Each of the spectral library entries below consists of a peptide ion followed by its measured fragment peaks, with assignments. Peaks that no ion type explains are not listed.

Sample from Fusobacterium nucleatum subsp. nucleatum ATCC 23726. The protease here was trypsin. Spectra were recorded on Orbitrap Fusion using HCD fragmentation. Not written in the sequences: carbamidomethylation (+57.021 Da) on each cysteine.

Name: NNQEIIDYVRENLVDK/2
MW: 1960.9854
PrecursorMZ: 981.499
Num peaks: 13
212.0668 33 b2-NH3
229.0932 52 b2
262.1402 84 y2
340.1256 52 b3-NH3
357.1520 56 b3
361.2082 27 y3
469.1685 59 b4-NH3
486.1945 100 b4
1135.6110 56 y9
1233.6165 25 y10-NH3
1250.6395 87 y10
1363.7175 82 y11
1476.8082 41 y12
Confidence: very high, 99%

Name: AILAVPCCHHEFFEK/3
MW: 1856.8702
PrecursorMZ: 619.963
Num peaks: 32
157.1338 100 a2
171.1131 6 internal AV
185.1289 79 b2
197.1290 4 internal VP
199.1810 18 internal IL-CO
227.1760 6 internal IL
230.0964 8 internal PC-CO
249.1241 12 internal EF-CO
258.0916 11 internal PC
258.1455 13 y2-H2O
259.1088 3 internal EF-H2O
276.1562 11 y2
277.1193 11 internal EF
284.1975 6 internal LAV
298.2134 19 b3
369.2509 8 b4
418.1227 8 internal PCC
423.2256 11 y3
555.1823 8 internal PCCH
570.2946 14 y4
647.2629 12 y9++
686.7844 6 y10-H2O++
692.2420 11 internal PCCHH
695.7896 78 y10++
699.3374 11 y5
745.3237 5 y11++
821.2850 21 internal PCCHHE
836.3967 20 y6
973.4562 11 y7
1133.4878 12 y8
1293.5189 9 y9
1390.5710 28 y10
Confidence: very high, 99%

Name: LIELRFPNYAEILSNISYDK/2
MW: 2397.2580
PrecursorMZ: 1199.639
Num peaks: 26
199.1806 40 a2
227.1758 41 b2
262.1400 65 y2
315.1666 23 internal LSN
356.2188 12 b3
425.2042 42 y3
428.2503 16 internal ILSN
512.2361 85 y4
625.3206 23 y5
625.4045 20 b5
673.8600 48 b11++
722.3372 13 y6-NH3
739.3612 16 y6
772.4706 20 b6
826.3964 38 y7
939.4766 22 y8
1052.5656 12 y9
1189.6736 15 a10
1217.6664 21 b10
1318.7145 18 a11
1346.7101 100 b11
1459.7990 27 b12
1460.7925 30 b12 M+1
1544.8844 21 a13
1572.8757 21 b13
1573.8788 23 b13 M+1
Confidence: very high, 99%

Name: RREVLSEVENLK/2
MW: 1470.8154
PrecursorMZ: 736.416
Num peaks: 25
129.1024 47 y1-H2O
130.0864 24 y1-NH3
147.1129 59 y1
260.1973 30 y2
313.2104 18 b2
343.1617 10 internal VEN
374.2403 23 y3
435.7441 28 b7++
485.2760 11 b8++
503.2838 10 y4
549.7996 48 b9++
598.3106 14 b10-NH3++
602.3517 11 y5
606.8210 89 b10++
649.3663 31 y11-H2O++
663.3641 17 b11++
663.8628 27 b11++ M+1
727.4111 24 p-H2O++
727.9056 100 p-NH3++
853.4529 27 b7-NH3
870.4817 8 b7
952.5233 12 b8-NH3
1081.5635 15 b9-NH3
1082.5675 18 b9-NH3 M+1
1195.6074 18 b10-NH3
Confidence: very high, 99%